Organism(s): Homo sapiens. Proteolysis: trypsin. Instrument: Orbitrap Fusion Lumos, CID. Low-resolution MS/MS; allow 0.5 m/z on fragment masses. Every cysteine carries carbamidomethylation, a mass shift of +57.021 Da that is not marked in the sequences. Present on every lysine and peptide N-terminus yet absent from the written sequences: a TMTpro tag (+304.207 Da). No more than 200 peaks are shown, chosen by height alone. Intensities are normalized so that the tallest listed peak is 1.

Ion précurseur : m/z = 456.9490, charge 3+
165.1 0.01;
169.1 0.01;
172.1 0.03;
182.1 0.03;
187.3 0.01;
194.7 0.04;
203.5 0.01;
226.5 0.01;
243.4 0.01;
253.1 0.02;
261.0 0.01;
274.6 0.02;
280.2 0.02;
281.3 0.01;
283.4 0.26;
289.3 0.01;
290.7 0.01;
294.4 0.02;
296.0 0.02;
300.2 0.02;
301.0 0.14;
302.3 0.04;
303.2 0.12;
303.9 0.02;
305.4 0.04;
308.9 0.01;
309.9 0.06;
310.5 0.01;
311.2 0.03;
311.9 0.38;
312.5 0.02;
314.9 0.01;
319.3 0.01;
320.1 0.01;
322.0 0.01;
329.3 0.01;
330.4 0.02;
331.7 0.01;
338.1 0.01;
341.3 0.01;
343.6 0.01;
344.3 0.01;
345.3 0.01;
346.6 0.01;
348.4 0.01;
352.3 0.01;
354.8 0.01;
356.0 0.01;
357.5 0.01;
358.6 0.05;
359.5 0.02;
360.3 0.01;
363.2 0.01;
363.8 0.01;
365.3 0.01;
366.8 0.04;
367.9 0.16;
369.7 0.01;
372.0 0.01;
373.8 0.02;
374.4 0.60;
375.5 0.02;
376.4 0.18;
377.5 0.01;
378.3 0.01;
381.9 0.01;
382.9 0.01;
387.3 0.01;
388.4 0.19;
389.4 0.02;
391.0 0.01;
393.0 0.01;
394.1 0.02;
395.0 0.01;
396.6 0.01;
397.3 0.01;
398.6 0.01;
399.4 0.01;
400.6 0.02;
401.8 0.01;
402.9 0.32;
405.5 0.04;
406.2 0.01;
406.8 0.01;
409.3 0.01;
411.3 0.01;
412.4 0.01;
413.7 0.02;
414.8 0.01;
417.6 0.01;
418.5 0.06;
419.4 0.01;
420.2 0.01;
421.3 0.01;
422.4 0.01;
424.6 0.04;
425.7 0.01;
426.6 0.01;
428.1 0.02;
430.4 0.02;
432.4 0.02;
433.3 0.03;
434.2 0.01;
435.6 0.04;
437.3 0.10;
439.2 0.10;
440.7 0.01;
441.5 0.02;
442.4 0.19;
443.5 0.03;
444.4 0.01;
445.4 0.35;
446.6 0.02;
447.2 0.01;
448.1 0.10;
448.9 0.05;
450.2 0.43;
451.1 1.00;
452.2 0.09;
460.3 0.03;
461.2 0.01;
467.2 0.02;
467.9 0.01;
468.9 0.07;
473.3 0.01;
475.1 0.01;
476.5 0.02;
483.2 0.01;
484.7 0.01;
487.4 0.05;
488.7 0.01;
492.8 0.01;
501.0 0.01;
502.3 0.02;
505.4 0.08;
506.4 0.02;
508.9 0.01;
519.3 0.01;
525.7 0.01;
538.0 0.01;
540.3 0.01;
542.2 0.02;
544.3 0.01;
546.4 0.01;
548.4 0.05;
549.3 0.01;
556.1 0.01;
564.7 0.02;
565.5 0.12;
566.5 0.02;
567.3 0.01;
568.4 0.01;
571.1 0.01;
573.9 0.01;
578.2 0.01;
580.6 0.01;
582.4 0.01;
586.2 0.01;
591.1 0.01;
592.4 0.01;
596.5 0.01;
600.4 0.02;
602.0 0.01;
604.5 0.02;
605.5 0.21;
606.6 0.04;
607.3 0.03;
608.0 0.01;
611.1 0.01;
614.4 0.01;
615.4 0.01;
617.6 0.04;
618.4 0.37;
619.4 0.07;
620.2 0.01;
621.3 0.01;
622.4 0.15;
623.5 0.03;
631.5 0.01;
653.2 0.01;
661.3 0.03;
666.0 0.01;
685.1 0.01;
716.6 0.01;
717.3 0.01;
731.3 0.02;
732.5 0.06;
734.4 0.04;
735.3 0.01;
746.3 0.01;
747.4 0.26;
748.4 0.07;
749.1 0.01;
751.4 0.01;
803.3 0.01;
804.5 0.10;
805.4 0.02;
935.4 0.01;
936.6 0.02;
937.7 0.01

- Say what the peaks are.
  451.1 prec-H2O+++, 374.4 b(4)++, 311.9 y(3)++, 618.4 b(3), 402.9 b(5)++, 283.4 y(2)++, 747.4 b(4), 376.4 y(4)++, 622.4 y(3), 565.5 y(2), 804.5 b(5), 505.4 b(2), 619.4 b(3) isotope, 748.4 b(4) isotope, 418.5 b(1), 487.4 b(2)-H2O, 548.4 y(2)-NH3, 623.5 y(3) isotope, 600.4 b(3)-H2O, 805.4 b(5) isotope, 506.4 b(2) isotope, 566.5 y(2) isotope, 419.4 b(1) isotope, 549.3 y(2)-NH3 isotope

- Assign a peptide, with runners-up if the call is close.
  ISIEGNK - very strong

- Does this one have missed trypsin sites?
  No missed cleavages.

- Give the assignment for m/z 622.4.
  m/z 622.4 is identified as y(3), representing the last 3 residues (GNK), charge 1+.